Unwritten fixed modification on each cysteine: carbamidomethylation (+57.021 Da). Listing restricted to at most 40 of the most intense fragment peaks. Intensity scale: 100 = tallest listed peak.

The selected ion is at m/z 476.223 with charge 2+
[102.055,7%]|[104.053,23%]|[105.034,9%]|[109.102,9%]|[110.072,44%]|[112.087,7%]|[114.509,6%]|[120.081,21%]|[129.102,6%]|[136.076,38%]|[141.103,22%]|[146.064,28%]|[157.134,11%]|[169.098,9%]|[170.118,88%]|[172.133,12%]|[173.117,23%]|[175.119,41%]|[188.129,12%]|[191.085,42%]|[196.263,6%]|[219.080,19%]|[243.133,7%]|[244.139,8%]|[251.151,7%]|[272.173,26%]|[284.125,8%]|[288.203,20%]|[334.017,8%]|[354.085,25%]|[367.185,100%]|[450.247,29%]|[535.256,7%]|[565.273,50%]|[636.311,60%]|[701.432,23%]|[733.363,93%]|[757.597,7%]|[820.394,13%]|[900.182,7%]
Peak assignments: 175.12 [y1 +R], 450.25 [y3 +FQ], 565.27 [y4 +D], 636.31 [y5 +A], 733.36 [y6 +P], 367.19 [y6++], 820.39 [y7 +S], 219.08 [b2 +MS], 191.09 [a2], 141.10 [internal-PA-CO], 169.10 [internal-PA], 284.13 [internal-PAD], 104.05 [imm M], 112.09 [imm R-NH3], 120.08 [imm F]
Matches:
1) MSPADFQR, 0.99
Modified residues: none
Elemental formula: C40H62N12O13S
Monoisotopic mass: 950.4280 Da
Explained intensity: 55%
Backbone bonds with an ion: 6 of 7
From protein: Phosphoenolpyruvate carboxykinase [GTP], mitochondrial (PCK2, Q16822)
Position in protein: 135-142
Organism: Homo sapiens
Order not shown by the fragments: F6-Q7

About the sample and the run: The sample analysed here came from Homo sapiens. Sample details: method: Q Exactive, LC-MS/MS. Fragmentation used: HCD.